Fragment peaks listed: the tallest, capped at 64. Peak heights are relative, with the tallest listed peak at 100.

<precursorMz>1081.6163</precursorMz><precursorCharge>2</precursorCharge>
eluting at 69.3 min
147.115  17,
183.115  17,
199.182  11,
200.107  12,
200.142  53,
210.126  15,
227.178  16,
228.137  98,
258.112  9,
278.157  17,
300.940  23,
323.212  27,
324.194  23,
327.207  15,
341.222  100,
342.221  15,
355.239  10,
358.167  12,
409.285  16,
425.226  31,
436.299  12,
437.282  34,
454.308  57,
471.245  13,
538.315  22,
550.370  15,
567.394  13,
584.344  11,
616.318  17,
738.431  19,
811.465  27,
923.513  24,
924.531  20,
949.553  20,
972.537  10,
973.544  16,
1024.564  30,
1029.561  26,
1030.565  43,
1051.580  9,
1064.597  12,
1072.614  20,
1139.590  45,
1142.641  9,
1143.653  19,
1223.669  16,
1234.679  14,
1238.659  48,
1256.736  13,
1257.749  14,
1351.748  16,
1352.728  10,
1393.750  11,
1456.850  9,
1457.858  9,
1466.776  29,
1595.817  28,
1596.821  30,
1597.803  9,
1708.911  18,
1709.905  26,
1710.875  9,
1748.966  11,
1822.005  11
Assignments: 147.115 [y1], 278.157 [y2], 425.226 [y3], 538.315 [y4], 738.431 [y6], 923.513 [y8], 1024.564 [y9], 1139.590 [y10], 1238.659 [y11], 1351.748 [y12], 1466.776 [y13], 1595.817 [y14], 1708.911 [y15], 228.137 [b2], 341.222 [b3], 454.308 [b4], 567.394 [b5], 811.465 [b7], 210.126 [b2-H2O], 323.212 [b3-H2O], 324.194 [b3-NH3], 436.299 [b4-H2O], 437.282 [b4-NH3], 550.370 [b5-NH3], 200.142 [a2], 199.182 [II-CO internal], 227.178 [II internal], 358.167 [LED internal], 1596.821 [y14 iso1], 1709.905 [y15 iso1]
Best match: QVIILEDIVDTGQSLLFMK 90%
PTMs: none
Theoretical neutral mass: 2161.1704 Da
Precursor mass error: +22.0 ppm
Intensity explained: 65%
Cleavages seen: 15 of 18
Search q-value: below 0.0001
Stretches of unproven order: Q1-V2, G12-Q13, S14-L15

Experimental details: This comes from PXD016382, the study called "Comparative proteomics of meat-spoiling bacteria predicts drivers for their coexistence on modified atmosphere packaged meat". Sample details: material: bacterial cells; medium: meat simulation medium; time: exponential growth phase. Proteolysis: trypsin. The mass spectrometer used was Q Exactive HF-X, with HCD as the fragmentation method.